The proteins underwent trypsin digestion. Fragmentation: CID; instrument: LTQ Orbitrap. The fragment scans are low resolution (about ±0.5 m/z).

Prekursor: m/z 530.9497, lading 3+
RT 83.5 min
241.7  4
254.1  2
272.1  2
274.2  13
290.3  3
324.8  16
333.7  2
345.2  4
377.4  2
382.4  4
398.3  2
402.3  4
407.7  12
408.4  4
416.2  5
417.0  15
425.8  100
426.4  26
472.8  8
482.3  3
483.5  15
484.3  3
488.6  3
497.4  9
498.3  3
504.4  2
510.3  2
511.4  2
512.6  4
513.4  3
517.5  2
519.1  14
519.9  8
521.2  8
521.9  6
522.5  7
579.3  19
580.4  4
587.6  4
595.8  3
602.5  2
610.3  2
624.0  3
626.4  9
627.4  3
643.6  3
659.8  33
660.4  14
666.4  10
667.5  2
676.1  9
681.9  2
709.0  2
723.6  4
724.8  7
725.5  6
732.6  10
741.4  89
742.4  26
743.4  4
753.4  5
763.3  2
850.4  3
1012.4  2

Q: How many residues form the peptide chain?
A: 15 residues long.

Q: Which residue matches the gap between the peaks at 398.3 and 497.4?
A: The residue mass of valine (V) is 99.1, which matches the gap of 99.1.

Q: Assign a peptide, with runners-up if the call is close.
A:
* RGLAVEDPSSPHGLR (prob. 0.99)

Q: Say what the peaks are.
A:
| m/z | ion |
|---|---|
| 425.8 | y8++ |
| 741.4 | b7 |
| 742.4 | b7 iso1 |
| 579.3 | y5 |
| 483.5 | y9++ |
| 666.4 | y6 |
| 497.4 | b5 |
| 626.4 | b6 |
| 753.4 | y7 |
| 345.2 | y3 |
| 580.4 | y5 iso1 |
| 850.4 | y8 |
| 498.3 | b5 iso1 |
| 627.4 | b6 iso1 |
| 482.3 | y4 |
| 1012.4 | b10 |
| 667.5 | y6 iso1 |
| 398.3 | b4 |

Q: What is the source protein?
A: Lipoxygenase (KIW84_045813, A0A9D5ASA5, Pisum sativum), residues 618 to 632; it is shared, with other genes numbering 3.